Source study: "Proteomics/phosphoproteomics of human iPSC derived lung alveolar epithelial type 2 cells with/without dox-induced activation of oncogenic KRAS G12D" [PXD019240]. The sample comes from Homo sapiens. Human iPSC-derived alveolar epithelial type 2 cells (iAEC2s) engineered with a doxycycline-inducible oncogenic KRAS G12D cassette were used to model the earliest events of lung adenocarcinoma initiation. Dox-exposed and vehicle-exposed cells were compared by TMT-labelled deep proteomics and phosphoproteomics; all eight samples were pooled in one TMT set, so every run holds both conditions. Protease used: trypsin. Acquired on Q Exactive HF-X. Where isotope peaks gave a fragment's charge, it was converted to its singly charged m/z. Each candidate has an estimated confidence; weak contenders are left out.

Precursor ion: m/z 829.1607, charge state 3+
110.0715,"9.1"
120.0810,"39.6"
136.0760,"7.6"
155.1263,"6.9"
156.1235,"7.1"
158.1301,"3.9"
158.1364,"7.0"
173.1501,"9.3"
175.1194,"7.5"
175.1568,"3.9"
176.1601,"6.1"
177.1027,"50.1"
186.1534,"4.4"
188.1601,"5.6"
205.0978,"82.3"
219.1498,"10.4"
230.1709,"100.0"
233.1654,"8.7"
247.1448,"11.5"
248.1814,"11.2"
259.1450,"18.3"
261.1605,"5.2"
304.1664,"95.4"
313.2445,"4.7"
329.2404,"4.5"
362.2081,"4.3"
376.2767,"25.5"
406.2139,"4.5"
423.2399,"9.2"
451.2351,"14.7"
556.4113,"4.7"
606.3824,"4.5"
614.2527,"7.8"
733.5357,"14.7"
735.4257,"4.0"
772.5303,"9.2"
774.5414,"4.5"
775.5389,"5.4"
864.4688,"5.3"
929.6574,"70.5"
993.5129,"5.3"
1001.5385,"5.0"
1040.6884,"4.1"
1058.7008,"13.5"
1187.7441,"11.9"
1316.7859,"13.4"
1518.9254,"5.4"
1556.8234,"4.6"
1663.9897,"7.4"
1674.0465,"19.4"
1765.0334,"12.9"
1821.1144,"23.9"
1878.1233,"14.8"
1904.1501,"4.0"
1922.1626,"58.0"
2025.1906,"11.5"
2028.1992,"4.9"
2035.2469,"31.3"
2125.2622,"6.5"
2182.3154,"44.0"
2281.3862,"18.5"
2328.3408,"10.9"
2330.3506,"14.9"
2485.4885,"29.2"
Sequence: GFVFITFK[TMT6plex]EEEPVK[TMT6plex]K[TMT6plex], firm, 99%
Mods: a TMT 6/10/11-plex tag on K8, a TMT 6/10/11-plex tag on K14 and a TMT 6/10/11-plex tag on K15 | Formula: C111[13C]12H192N21[15N]3O29 | Monoisotopic mass: 2484.4601 Da | Precursor mass error: +0.1 ppm | Matched intensity: 76% | Cleavages seen: 12 of 14 | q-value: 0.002 | Source protein: Heterogeneous nuclear ribonucleoprotein A/B (HNRNPAB, Q99729) | Taxon: Homo sapiens | Precursor neutral mass: 2484.460 Da | Stretches of unproven order: G1-F2, P12-V13
Matched peaks: 120.0810 F immonium; 177.1027 a2; 205.0978 b2; 219.1498 internal FV-CO; 230.1709 whole tag; 233.1654 internal FI-CO; 247.1448 internal FV; 261.1605 internal FI; 304.1664 b3; 362.2081 internal FIT; 376.2767 y1; 423.2399 a4; 451.2351 b4; 606.3824 internal TFK[TMT6plex]; 733.5357 y2; 735.4257 internal TFK[TMT6plex]E; 929.6574 y4; 1040.6884 y5-H2O; 1058.7008 y5; 1187.7441 y6; 1316.7859 y7; 1556.8234 b11; 1674.0465 y8; 1821.1144 y9; 1904.1501 y10-H2O; 1922.1626 y10; 2035.2469 y11; 2182.3154 y12; 2281.3862 y13; 2485.4885 precursor